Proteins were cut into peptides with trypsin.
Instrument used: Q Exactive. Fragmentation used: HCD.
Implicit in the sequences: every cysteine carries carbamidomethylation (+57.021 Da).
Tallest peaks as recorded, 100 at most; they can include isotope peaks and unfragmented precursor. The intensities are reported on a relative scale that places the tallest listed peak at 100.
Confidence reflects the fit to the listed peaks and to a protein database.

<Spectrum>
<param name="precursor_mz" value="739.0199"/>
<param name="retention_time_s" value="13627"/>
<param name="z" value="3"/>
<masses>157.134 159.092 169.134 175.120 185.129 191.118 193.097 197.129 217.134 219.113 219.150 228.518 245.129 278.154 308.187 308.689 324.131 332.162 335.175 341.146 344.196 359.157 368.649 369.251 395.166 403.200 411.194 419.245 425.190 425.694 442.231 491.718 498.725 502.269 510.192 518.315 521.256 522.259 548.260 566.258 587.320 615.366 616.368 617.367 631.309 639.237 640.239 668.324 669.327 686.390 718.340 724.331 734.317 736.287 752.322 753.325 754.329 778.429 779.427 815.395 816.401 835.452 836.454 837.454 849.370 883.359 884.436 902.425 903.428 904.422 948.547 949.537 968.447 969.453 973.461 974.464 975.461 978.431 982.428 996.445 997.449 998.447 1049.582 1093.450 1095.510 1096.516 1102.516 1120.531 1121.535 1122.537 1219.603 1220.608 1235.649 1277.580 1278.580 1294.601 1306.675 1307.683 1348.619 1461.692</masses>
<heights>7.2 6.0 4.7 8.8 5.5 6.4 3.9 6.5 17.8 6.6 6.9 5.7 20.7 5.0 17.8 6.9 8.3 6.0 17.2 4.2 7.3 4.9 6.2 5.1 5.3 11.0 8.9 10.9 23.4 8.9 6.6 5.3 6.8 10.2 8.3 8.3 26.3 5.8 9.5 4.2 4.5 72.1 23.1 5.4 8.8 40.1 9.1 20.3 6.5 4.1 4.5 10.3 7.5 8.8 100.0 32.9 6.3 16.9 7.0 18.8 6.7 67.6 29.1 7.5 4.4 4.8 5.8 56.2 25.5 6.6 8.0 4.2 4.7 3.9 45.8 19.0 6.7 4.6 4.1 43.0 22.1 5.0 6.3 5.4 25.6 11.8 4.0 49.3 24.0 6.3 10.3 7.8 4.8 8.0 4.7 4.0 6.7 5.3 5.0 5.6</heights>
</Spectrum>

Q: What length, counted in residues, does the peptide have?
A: 19 residues.

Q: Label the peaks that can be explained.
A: y2 278.154, y3 335.175, y4 521.256, y5 668.324, y6 815.395, y7 902.425, y8 973.461, y9 1120.531, y10 1219.603, y16^3 631.309, b3 324.131, b4 395.166, b5 510.192, b6 639.237, b7 752.322, b8 849.370, b8^2 425.190, b9 996.445, b9^2 498.725, b10 1095.510, b10^2 548.260, y9-18 1102.516, b7-18 734.317, b9-18 978.431, a7 724.331, a9 968.447, FA-28 internal 191.118, PF-28 internal 217.134, FA internal 219.113, PF internal 245.129, PFV internal 344.196, W immonium 159.092, b8^2 13C 425.694, y4 13C 522.259, b6 13C 640.239, y5 13C 669.327, b7 13C 753.325, b7 13C2 754.329, y6 13C 816.401, y7 13C 903.428, a9 13C 969.453, y8 13C 974.464, y8 13C2 975.461, b9 13C 997.449, b9 13C2 998.447, b10 13C 1096.516, y9 13C 1121.535, y9 13C2 1122.537, y10 13C 1220.608

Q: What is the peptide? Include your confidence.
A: ADHADEIPFVFASFFWGMK
Est. probability: 0.99